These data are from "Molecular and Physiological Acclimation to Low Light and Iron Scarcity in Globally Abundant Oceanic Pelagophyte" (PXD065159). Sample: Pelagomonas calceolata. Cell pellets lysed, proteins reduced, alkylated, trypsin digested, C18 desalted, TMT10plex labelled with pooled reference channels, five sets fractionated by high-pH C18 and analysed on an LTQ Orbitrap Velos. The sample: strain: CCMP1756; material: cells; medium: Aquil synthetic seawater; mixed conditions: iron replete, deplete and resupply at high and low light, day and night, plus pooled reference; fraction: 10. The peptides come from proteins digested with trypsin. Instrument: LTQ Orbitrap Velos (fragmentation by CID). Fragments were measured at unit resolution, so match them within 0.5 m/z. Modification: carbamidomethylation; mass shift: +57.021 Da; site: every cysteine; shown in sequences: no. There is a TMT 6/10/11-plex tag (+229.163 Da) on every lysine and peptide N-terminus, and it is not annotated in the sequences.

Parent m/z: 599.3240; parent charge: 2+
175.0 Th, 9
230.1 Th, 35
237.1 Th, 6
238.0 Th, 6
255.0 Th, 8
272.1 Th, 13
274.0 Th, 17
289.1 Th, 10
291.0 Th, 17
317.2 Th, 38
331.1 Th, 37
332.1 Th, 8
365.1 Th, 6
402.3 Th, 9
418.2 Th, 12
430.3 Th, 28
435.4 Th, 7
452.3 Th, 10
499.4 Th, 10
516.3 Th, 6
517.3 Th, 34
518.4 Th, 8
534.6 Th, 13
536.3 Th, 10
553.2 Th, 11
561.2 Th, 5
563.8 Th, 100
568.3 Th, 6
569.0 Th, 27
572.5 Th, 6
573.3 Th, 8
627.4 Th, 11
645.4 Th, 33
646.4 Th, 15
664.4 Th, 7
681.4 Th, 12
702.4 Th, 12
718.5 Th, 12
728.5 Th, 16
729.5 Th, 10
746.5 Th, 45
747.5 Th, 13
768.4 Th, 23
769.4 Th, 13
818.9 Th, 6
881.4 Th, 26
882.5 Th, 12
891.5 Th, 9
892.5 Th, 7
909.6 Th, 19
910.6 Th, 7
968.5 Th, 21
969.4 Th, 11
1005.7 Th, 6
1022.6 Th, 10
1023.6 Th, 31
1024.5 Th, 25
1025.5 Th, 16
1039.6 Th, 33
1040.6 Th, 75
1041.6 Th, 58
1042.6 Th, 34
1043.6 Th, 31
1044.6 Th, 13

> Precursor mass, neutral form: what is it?
1196.633 Da, where the mass equals 2 times (m/z − 1.00728).

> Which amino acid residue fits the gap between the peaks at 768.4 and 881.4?
The interval measures 113.0 and matches leucine or isoleucine (L/I), residue mass 113.1.

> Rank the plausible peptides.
{"SLSQTYNR": "99%"}

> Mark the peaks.
* 746.5 = b5+
* 317.2 = b1+
* 517.3 = b3+
* 645.4 = b4+
* 1023.6 = b7+
* 430.3 = b2+
* 881.4 = y7+
* 1024.5 = b7+ isotope
* 768.4 = y6+
* 909.6 = b6+
* 728.5 = b5-H2O+
* 646.4 = b4+ isotope
* 747.5 = b5+ isotope
* 769.4 = y6+ isotope
* 882.5 = y7+ isotope
* 718.5 = a5+
* 681.4 = y5+
* 553.2 = y4+
* 627.4 = b4-H2O+
* 452.3 = y3+
* 536.3 = y4-NH3+
* 289.1 = y2+
* 175.0 = y1+
* 402.3 = a2+
* 891.5 = b6-H2O+
* 518.4 = b3+ isotope
* 664.4 = y5-NH3+
* 910.6 = b6+ isotope
* 435.4 = y3-NH3+
* 1005.7 = b7-H2O+

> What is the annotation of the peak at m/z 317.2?
Peak at m/z 317.2, assigned b1+: the first residue (S), charge 1+.